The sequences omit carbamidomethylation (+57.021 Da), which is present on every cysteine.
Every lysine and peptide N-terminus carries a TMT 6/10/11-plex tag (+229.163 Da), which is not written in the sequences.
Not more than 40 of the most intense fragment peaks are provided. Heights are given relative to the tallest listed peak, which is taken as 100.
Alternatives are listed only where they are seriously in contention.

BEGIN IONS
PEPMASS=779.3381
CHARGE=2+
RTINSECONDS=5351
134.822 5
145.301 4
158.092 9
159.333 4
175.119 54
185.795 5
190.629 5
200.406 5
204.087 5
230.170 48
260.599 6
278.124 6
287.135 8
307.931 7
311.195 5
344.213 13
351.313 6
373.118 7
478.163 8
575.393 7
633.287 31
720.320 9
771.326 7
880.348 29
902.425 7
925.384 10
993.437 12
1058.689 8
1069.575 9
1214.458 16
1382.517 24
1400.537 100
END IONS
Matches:
1. NCQ(+0.98)SCLCTER, 99%
Formula: C56[13C]4H101N18[15N]O23S3
Calculated monoisotopic mass: 1556.6584 Da
Share of listed intensity explained: 50%
Source protein: Mucin-5AC (MUC5AC, P98088)
Residues: 1255-1264
Organism: Homo sapiens
Neutral mass: 1556.662 Da
Order not fixed by the main ion series: C2-Q3, C7-E9
Fragment annotation: 158.092 -> y1-NH3 | 175.119 -> y1 | 230.170 -> tag ion | 287.135 -> y2-NH3 | 344.213 -> b1 | 633.287 -> b3 | 720.320 -> b4 | 880.348 -> b5 | 925.384 -> y7 | 993.437 -> b6 | 1214.458 -> y9

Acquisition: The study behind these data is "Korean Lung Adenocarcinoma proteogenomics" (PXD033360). The origin of the sample is Homo sapiens. Conditions of this sample: material: lung tissue; clinical group: never-smoker lung adenocarcinoma without EGFR or ALK alteration; extract: tryptic peptides, high-pH reversed-phase fraction, global proteome; fraction: 9. enzyme=trypsin. For these measurements the instrument was Q Exactive and fragmentation was done by HCD.